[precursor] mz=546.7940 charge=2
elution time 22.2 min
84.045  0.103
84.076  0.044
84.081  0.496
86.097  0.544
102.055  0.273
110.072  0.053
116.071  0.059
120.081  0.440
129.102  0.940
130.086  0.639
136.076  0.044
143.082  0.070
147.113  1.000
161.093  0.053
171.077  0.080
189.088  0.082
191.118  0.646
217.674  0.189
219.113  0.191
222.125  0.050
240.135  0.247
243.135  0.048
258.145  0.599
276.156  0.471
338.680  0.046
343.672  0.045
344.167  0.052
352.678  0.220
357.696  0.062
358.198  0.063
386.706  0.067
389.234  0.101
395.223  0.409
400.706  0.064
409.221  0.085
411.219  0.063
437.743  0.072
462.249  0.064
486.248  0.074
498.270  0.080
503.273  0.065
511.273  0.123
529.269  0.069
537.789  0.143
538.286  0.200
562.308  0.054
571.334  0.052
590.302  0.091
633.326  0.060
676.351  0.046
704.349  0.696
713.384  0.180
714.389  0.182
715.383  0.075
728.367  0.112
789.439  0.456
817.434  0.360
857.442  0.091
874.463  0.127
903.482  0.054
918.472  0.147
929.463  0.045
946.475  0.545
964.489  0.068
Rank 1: AFSRQNIEK - 0.99
Modified residues: none | Formula: C47H77N15O15 | Monoisotopic mass: 1091.5724 Da | Explained intensity: 78% | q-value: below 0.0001 | Source protein: Caveolae-associated protein 2 (Cavin2, Q63918) | Position in protein: 245-253 | Protein's organism: Mus musculus | Neutral mass: 1091.573 Da
Fragment assignments: 147.113: y1 | 276.156: y2 | 389.234: y3 | 874.463: y7 | 437.743: y7++ | 511.273: y8++ | 219.113: b2 | 462.249: b4 | 590.302: b5 | 704.349: b6 | 352.678: b6++ | 817.434: b7 | 409.221: b7++ | 946.475: b8 | 129.102: y1-H2O | 130.086: y1-NH3 | 258.145: y2-H2O | 486.248: y4-NH3 | 857.442: y7-NH3 | 343.672: b6-H2O++ | 344.167: b6-NH3++ | 400.706: b7-NH3++ | 929.463: b8-NH3 | 191.118: a2 | 562.308: a5 | 676.351: a6 | 789.439: a7 | 537.789: prec-H2O++ | 538.286: prec-NH3++ | 243.135: int(IE) | 84.045: immonium E-H2O | 84.081: immonium K-NH3 | 86.097: immonium L/I | 102.055: immonium E | 120.081: immonium F

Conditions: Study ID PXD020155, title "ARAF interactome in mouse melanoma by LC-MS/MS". Taxon: Mus musculus. Sample conditions: strain: NRAS-mutated mouse melanoma cells; material: cultured melanoma cells; medium: HAM F-12 with 10% fetal bovine serum; extract: anti-ARAF immunoprecipitation, on-bead tryptic digest. The peptides come from proteins digested with trypsin. Instrument = Q Exactive HF-X; fragmentation = HCD.